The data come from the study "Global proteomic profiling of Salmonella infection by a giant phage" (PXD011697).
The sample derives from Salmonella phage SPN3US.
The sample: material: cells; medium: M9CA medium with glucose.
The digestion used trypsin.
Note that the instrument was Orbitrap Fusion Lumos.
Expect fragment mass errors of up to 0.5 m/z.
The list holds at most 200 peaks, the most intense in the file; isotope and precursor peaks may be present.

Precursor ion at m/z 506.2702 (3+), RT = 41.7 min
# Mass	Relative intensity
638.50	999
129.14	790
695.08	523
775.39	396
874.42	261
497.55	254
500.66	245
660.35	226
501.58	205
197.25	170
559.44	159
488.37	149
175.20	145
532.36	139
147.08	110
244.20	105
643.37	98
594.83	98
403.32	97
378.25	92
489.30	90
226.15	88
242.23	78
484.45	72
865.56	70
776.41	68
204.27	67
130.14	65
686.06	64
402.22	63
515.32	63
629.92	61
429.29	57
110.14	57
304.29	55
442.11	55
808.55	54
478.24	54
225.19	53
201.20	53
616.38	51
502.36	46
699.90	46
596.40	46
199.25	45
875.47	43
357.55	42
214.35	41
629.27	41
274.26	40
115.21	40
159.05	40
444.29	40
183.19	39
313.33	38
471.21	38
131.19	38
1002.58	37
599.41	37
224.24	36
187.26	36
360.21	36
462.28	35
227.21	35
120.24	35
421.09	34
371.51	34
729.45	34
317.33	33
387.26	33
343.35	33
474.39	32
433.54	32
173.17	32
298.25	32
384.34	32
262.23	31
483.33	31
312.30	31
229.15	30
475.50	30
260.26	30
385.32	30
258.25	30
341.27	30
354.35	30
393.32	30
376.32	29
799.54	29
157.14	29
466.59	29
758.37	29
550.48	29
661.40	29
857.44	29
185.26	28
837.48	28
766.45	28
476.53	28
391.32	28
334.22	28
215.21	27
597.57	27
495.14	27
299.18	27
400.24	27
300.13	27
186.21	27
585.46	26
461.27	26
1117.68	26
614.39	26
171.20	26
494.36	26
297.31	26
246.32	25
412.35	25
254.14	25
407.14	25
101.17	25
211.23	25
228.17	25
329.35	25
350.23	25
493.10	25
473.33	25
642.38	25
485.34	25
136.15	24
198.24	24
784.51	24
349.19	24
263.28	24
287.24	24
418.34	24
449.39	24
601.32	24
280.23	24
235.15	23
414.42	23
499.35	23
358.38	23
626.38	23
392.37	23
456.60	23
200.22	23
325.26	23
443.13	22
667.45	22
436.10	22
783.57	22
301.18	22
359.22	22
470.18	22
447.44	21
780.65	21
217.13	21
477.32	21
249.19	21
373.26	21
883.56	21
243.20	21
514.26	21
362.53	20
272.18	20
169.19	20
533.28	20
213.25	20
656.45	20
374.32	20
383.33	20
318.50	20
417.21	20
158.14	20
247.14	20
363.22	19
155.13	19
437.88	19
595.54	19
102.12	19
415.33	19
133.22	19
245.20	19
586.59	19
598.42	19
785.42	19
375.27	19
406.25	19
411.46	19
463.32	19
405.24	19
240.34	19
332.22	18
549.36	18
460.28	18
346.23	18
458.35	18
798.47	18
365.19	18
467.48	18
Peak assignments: y1 175.20; y2 304.29; y3 403.32; y4 532.36; y5 660.35; y6 775.39; y7 874.42; y8 1002.58; y9 1117.68; y9++ 559.44; y10++ 594.83; y11++ 638.50; y12++ 695.08; b2 242.23; b6 643.37; prec-H2O+++ 500.66; y4 13C 533.28; y5 13C 661.40; y6 13C 776.41; y7 13C 875.47
Shortlist: {"KISADKVDQEVER": "99%"}
PTMs: none | Elemental formula: C63H109N19O24 | Calculated mass: 1515.7893 Da | Mass error: -0.3 ppm | Backbone bonds with an ion: 12 of 12 | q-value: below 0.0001 | Neutral mass: 1515.789 Da